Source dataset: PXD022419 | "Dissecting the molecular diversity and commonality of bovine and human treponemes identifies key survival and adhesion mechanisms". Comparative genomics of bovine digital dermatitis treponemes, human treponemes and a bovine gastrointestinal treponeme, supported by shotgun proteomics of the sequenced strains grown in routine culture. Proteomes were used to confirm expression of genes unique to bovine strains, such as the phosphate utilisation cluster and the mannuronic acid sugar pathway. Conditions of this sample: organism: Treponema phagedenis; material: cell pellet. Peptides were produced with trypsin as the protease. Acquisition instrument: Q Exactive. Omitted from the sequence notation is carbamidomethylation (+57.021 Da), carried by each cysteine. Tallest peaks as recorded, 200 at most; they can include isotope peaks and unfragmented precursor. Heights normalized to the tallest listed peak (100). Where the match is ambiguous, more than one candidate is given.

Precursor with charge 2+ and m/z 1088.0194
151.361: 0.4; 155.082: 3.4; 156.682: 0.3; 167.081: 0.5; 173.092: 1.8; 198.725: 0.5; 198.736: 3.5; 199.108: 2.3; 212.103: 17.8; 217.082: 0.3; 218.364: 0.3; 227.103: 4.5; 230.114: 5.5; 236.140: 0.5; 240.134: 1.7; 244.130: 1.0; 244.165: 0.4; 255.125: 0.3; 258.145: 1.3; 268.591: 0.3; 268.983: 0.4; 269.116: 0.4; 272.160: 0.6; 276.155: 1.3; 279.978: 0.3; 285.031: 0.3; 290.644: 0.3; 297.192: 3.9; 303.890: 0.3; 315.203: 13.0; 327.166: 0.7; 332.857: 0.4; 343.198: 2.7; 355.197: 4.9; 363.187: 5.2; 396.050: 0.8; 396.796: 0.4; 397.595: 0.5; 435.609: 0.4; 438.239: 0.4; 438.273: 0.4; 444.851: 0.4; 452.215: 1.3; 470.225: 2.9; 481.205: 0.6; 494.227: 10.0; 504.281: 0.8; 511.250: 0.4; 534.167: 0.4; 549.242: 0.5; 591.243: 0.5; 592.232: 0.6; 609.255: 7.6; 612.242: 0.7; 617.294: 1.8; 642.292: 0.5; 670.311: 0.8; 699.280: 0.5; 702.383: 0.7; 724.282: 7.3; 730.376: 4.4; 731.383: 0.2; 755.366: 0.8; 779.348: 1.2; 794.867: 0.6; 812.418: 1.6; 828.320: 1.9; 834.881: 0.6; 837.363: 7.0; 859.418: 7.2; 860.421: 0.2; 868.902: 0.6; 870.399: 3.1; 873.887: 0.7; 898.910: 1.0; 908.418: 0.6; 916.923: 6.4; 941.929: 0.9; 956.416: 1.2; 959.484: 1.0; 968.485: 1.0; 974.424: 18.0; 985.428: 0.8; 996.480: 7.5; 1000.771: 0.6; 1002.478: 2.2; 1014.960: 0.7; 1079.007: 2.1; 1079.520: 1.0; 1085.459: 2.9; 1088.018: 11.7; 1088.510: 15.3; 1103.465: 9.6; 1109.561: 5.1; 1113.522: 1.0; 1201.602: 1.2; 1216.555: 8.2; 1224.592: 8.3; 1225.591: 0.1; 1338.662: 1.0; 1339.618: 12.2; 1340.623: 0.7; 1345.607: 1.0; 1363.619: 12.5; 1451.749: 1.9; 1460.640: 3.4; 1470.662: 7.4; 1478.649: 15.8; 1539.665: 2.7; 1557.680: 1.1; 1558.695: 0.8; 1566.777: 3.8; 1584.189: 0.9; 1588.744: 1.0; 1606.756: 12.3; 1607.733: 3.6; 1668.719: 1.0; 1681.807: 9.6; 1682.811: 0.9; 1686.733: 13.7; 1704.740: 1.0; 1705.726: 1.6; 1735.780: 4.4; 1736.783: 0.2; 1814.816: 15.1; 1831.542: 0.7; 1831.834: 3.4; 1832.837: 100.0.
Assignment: ATGIPEKDFLEHLDDMSEK
How sure: 0.99
Lower-ranked matches: n/a
Precursor error: +1.9 ppm; Matched intensity: 73%; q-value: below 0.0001; From protein: Aldehyde-alcohol dehydrogenase (adhE, A0A0B7H3C5); Residues: 812-830; Measured neutral mass: 2174.024 Da; Stretches of unproven order: A1-T2
Interpreted peaks:
b2-H2O: 155.082
b2: 173.092
internal PE-CO: 199.108
b3-H2O: 212.103
internal SE: 217.082
internal PE: 227.103
b3: 230.114
internal KD: 244.130
y2-H2O: 258.145
internal TGI: 272.160
y2: 276.155
a4: 315.203
b4: 343.198
internal PEK: 355.197
y3: 363.187
internal PEKD: 470.225
internal HLDD: 481.205
y4: 494.227
internal KDFL: 504.281
y5-H2O: 591.243
y5-NH3: 592.232
y5: 609.255
internal PEKDF: 617.294
y6: 724.282
internal PEKDFL: 730.376
internal PEKDFL M+1: 731.383
y13-H2O^2: 794.867
b8: 812.418
y7: 837.363
y15-NH3^2: 908.418
y15^2: 916.923
b17-NH3^2: 941.929
y8-H2O: 956.416
b9: 959.484
y8: 974.424
b18^2: 1014.960
parent-H2O^2: 1079.007
y9-H2O: 1085.459
parent^2: 1088.018
y9: 1103.465
b11: 1201.602
y10: 1216.555
b12: 1338.662
y11-H2O: 1345.607
y11: 1363.619
b13: 1451.749
y12-H2O: 1460.640
y12: 1478.649
b14: 1566.777
y13-H2O: 1588.744
y13: 1606.756
b15: 1681.807
b15 M+1: 1682.811
y14: 1735.780
y14 M+1: 1736.783
y15-H2O: 1814.816
y15: 1832.837